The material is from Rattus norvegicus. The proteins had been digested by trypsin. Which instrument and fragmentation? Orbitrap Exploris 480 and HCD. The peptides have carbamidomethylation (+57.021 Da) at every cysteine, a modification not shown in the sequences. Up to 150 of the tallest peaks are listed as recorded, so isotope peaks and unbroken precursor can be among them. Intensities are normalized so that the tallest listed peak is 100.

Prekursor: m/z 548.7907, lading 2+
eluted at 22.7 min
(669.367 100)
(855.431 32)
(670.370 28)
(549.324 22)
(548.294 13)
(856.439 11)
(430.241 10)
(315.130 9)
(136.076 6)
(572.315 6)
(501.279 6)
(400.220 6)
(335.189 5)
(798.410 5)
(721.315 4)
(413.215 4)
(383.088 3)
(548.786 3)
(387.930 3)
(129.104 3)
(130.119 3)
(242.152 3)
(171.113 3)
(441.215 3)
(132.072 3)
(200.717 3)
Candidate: GAIGEPAAPSAR
Match confidence: 99%
PTMs: none
Theoretical neutral mass: 1095.5673 Da
Matched intensity: 72%
Bond coverage: 6 of 11
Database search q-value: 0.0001
Protein match: Centriole, cilia and spindle-associated protein (Ccsap, A0ABK0LGN9)
Protein positions: 165-176
Precursor neutral mass: 1095.567 Da
Order not shown by the fragments: G1-I3, P9-R12
Peak identities: 171.11 -> int IG, 242.15 -> b3, 335.19 -> y7^2, 413.22 -> y4-NH3, 430.24 -> y4, 501.28 -> y5, 572.32 -> y6, 669.37 -> y7, 670.37 -> y7 iso1, 798.41 -> y8, 855.43 -> y9, 856.44 -> y9 iso1